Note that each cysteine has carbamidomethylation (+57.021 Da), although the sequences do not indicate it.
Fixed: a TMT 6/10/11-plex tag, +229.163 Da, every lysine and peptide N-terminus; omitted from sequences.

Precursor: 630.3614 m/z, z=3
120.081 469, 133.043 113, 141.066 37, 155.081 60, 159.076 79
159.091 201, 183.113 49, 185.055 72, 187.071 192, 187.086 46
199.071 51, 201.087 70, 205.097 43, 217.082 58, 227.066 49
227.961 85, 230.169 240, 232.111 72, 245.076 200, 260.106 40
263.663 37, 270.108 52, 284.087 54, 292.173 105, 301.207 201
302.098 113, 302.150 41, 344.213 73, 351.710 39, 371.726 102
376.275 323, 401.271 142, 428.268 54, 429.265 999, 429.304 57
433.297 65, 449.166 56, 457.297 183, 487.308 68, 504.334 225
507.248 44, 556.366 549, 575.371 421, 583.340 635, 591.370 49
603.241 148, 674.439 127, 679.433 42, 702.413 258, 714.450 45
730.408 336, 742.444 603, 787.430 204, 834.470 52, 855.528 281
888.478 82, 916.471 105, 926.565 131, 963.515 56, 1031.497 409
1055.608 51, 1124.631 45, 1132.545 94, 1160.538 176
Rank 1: NIVWIAECVAQK, 99%
Modifications: only the fixed ones | Monoisotopic mass: 1888.0646 Da | Intensity explained: 37% | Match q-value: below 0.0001 | Order not shown by the fragments: none
Peak labels: {"133.043": "imm. C(cam)", "159.091": "imm. W", "230.169": "tag ion", "344.213": "b1", "376.275": "y1", "429.304": "a2", "457.297": "b2", "487.308": "y2-NH3", "504.334": "y2", "556.366": "b3", "575.371": "y3", "674.439": "y4", "714.450": "a4", "742.444": "b4", "834.470": "y5", "855.528": "b5", "926.565": "b6", "963.515": "y6", "1055.608": "b7"}

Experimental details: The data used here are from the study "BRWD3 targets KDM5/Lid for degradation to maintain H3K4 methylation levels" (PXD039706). This sample is of Drosophila melanogaster origin. Recorded for this sample: material: embryos; time: 18-24 h after egg laying; extract: anti-HA immunoprecipitation; mixed conditions: BRWD3-HA IP and Oregon-R control IP, 3 replicates each. The enzyme used for digestion was trypsin. How were the spectra acquired? On Orbitrap Fusion, using HCD.